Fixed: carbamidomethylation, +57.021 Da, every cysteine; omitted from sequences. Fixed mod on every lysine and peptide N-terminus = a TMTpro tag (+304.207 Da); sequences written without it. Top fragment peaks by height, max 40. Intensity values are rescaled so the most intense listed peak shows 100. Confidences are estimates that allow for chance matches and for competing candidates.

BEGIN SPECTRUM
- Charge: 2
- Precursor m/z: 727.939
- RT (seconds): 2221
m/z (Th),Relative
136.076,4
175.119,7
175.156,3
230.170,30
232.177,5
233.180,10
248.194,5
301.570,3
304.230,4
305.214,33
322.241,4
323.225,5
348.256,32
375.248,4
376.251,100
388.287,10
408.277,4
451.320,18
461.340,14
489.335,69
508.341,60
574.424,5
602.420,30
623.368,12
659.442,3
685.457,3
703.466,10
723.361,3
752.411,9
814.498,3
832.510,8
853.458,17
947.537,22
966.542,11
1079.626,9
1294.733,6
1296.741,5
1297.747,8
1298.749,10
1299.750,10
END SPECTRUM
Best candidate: AIITEDGK - secure
Modified residues: only the fixed ones | Calculated monoisotopic mass: 1453.8637 Da | Intensity explained: 77% | Bonds covered: 7 of 7
Peak assignments: [(305.214, "whole tag"), (348.256, "a_1"), (376.251, "b_1"), (451.320, "y_1"), (461.340, "a_2"), (489.335, "b_2"), (508.341, "y_2"), (574.424, "a_3"), (602.420, "b_3"), (623.368, "y_3"), (685.457, "b_4-18"), (703.466, "b_4"), (752.411, "y_4"), (814.498, "b_5-18"), (832.510, "b_5"), (853.458, "y_5"), (947.537, "b_6"), (966.542, "y_6"), (1079.626, "y_7")]

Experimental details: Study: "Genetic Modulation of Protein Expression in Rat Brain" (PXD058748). Organism: Rattus norvegicus. Sample conditions: material: whole brain. For digestion, trypsin was used. MS instrument: Orbitrap Fusion | fragmentation: HCD.